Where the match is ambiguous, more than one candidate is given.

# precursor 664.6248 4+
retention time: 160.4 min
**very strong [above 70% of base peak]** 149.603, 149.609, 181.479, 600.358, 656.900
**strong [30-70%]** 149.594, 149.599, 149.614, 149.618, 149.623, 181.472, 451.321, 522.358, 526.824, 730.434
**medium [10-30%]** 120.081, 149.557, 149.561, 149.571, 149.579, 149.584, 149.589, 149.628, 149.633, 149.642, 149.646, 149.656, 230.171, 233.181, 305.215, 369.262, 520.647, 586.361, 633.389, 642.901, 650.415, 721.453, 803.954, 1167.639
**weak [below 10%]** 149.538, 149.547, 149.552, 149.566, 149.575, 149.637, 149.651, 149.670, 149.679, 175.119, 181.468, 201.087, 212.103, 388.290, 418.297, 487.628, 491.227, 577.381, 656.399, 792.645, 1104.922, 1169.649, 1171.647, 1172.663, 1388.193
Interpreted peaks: 451.32 [y1]; 522.36 [y2]; 650.42 [y3]; 721.45 [y4]; 369.26 [b1++]; 526.82 [b3++]; 600.36 [b4++]; 656.90 [b5++]; 730.43 [b6++]; 803.95 [b7++]; 633.39 [y3-NH3]; 120.08 [Imm-F]; 305.22 [intact tag]
Possible sequences: {"(+304.21)-K(+304.21)WEFIFM(+15.99)QAEAQAK(+304.21)": 0.99}
Calculated monoisotopic mass: 2654.4712 Da
Precursor error: -0.4 ppm
Share of listed intensity explained: 34%
Bond coverage: 10 of 13
Observed mass: 2654.470 Da
Residues whose order the peaks leave open: W2-E3, Q8-E10

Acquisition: Organisms in this study: Homo sapiens and Mus musculus. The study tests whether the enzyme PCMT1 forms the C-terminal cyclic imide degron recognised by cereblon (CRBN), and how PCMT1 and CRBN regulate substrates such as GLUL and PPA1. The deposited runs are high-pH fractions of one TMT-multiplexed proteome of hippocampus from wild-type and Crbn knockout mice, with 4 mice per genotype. Recorded for this sample: run type: fraction series; material: hippocampus; tmt channels: wild type and Crbn knockout mice (4 each); fraction: 10. Digestion: trypsin. Mass spectrometer Orbitrap Eclipse, fragmentation HCD.